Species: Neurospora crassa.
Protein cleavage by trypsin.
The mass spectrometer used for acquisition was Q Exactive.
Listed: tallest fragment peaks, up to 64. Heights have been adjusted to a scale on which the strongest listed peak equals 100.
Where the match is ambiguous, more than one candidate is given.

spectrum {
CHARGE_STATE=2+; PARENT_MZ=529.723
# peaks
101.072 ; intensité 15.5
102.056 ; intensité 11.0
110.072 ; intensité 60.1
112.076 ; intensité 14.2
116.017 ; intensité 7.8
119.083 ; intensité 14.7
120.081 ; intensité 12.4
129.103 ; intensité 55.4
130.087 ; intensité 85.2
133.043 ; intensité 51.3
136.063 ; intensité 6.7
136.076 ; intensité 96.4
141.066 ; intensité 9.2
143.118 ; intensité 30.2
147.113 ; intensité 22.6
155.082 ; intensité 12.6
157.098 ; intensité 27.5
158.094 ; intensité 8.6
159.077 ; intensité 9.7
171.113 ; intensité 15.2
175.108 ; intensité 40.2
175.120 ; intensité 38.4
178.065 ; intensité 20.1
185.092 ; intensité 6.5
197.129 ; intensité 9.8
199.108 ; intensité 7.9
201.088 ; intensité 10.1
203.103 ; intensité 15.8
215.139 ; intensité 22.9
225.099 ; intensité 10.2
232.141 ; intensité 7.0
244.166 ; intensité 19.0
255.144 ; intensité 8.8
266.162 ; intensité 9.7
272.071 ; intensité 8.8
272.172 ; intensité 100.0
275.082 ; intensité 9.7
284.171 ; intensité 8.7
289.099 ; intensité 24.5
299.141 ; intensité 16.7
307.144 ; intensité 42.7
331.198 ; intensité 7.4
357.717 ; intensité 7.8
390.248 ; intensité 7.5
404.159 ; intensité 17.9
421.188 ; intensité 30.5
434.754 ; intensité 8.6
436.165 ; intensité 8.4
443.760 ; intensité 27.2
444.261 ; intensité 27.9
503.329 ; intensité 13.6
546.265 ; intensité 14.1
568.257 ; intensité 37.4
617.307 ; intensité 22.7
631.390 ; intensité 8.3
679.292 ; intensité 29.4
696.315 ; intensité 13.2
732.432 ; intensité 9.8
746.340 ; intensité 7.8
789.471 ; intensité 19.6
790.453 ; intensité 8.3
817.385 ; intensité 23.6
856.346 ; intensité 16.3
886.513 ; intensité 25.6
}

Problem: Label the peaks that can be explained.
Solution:
147.113	y1
307.144	y2
421.188	y3
568.257	y4
696.315	y5
856.346	y6
203.103	b2
129.103	y1-H2O
130.087	y1-NH3
404.159	y3-NH3
679.292	y5-NH3
185.092	b2-H2O
175.108	a2
436.165	int C[Carbamidomethyl]QF
101.072	Imm-Q
120.081	Imm-F
133.043	Imm-C(cam)

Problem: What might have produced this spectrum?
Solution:
1. TTC[Carbamidomethyl]QFNC[Carbamidomethyl]K | very strong

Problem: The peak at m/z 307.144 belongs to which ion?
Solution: What appears at m/z 307.144 is y2, namely the last 2 residues (CK), charge 1+.

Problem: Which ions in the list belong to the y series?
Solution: y1, y2, y3, y4, y5 and y6.